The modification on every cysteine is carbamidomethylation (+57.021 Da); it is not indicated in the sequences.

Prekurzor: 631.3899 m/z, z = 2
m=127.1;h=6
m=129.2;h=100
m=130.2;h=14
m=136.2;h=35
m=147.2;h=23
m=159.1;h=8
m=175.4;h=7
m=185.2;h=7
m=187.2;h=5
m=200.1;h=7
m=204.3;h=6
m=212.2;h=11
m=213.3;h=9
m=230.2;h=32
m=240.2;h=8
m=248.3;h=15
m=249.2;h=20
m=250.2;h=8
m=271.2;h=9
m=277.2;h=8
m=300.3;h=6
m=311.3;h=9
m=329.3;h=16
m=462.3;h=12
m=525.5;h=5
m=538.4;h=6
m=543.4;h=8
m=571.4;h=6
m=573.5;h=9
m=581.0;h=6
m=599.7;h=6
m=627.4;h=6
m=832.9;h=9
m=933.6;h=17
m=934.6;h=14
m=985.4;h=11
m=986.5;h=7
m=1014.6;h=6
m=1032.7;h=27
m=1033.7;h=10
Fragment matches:
147.2,y1
248.3,y2
462.3,y4
933.6,y8
1032.7,y9
581.0,y10^2+
230.2,b2
329.3,b3
543.4,b5
129.2,y1-18
212.2,b2-18
311.3,b3-18
525.5,b5-18
1033.7,y9 iso1
Peptide call: TKVTIKETLTK (high, 99%)
Modified residues: none; Elemental formula: C56H104N14O18; Calculated mass: 1260.7653 Da; Precursor mass error: -0.0 ppm; Intensity explained: 55%; Backbone bonds with an ion: 7 of 10; Precursor neutral mass: 1260.765 Da

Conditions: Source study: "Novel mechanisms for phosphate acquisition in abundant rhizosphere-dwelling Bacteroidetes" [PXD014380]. Sample source (organism): Flavobacterium sp. 316. Proteins were subjected to digestion with trypsin. Note that the instrument was Orbitrap Fusion ETD. MS2 resolution: low (0.5 m/z tolerance).